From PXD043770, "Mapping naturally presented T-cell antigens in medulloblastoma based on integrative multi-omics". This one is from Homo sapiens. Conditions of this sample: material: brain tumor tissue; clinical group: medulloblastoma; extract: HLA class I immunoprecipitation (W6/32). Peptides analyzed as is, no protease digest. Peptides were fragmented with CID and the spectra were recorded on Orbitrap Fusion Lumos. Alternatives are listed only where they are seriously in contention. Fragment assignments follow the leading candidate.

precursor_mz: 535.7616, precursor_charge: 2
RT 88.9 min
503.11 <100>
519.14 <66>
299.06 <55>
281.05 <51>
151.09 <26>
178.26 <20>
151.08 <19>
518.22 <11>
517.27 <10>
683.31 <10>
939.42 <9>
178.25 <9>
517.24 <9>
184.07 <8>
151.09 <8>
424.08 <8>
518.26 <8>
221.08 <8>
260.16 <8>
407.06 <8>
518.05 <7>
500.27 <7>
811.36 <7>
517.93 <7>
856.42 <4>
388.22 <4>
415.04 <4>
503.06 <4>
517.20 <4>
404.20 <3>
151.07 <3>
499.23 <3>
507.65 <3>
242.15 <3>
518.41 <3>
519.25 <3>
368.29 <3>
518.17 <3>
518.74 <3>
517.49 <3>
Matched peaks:
260.16: y_2+
388.22: y_3+
856.42: y_7+
683.31: b_6+
811.36: b_7+
939.42: b_8+
242.15: y_2-H2O+
517.27: y_4-H2O+
518.26: y_4-NH3+
518.22: b_5-H2O+
Ranking:
* DVSSFFQQI (0.90)
Mods: none; Theoretical neutral mass: 1069.5080 Da; Precursor error: +0.6 ppm; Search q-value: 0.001; Protein match: RING finger protein 145 (RNF145, Q96MT1); Position in protein: 30-38; Species: Homo sapiens; Observed mass: 1069.509 Da; Residues whose order the peaks leave open: D1-V2, S3-F6